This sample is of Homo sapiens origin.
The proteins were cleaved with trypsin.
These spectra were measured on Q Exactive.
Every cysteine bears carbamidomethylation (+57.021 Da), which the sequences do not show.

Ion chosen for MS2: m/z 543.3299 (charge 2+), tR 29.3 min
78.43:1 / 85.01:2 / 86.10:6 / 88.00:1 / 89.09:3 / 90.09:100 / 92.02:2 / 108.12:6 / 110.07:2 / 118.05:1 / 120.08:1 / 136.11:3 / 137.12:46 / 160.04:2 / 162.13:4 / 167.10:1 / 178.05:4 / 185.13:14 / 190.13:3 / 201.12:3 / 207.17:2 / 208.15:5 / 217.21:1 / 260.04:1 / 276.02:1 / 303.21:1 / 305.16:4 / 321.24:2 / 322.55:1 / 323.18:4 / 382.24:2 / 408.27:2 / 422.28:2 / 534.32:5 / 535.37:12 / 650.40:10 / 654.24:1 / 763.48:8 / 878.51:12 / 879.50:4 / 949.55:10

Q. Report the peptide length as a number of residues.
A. Length: 9 residues.

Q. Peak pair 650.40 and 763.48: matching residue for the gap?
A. Gap of 113.08 observed, consistent with residue mass 113.08 for leucine or isoleucine (L/I).

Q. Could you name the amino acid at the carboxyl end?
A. R = arginine.

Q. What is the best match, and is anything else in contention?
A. {"K(+8.01)ADIDLTK(+8.01)R(+10.01)": 0.99}

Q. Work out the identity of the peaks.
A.
L/I immonium 86.10
y1 185.13
b2 208.15
y2 321.24
b3 323.18
y6 2+ 382.24
y3 422.28
parent-H2O 2+ 534.32
y4 535.37
y5 650.40
y6 763.48
y7 878.51
y8 949.55

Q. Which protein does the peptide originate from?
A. Small ribosomal subunit protein uS13 (RPS18, P62269), residues 47 to 55.

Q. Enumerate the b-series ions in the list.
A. b2 and b3.

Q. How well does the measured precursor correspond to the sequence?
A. From the calculated m/z, 543.3298, an error of +0.2 ppm follows.

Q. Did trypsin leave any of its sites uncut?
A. No site was missed.